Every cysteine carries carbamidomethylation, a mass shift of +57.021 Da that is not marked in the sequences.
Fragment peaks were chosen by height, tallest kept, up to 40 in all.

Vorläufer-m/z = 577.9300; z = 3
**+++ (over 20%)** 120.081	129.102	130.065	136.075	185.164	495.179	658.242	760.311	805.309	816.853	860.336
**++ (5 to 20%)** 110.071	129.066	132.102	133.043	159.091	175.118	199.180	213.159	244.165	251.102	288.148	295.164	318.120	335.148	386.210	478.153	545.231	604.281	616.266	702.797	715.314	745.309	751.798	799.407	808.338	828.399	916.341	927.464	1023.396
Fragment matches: y1 175.12 | y2 335.15 | y3 495.18 | y4 658.24 | y5 805.31 | y9^2+ 702.80 | y10^2+ 760.31 | y11^2+ 816.85 | b2 213.16 | b6 799.41 | b7 927.46 | y2-NH3 318.12 | y3-NH3 478.15 | y6-NH3 916.34 | y10-NH3^2+ 751.80 | y11-NH3^2+ 808.34 | a2 185.16 | immonium F 120.08 | immonium C(cam) 133.04 | immonium Y 136.08 | immonium W 159.09
Hits:
1. VLDREWQFYCCR, very strong, 99%
PTMs: only the fixed ones | Molecular formula: C76H110N22O21S2 | Monoisotopic mass: 1730.7657 Da | Error: +1.4 ppm | Bonds covered: 9 of 11 | Measured neutral mass: 1730.768 Da | Residues whose order the peaks leave open: R4-W6

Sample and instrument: The material is from Homo sapiens. Experimental condition: material: urine; clinical group: healthy; extract: protein fraction (ultrafiltration retentate, digested); fraction: fraction 7-9; method: LC-MS/MS, Q Exactive. Fragmented by HCD.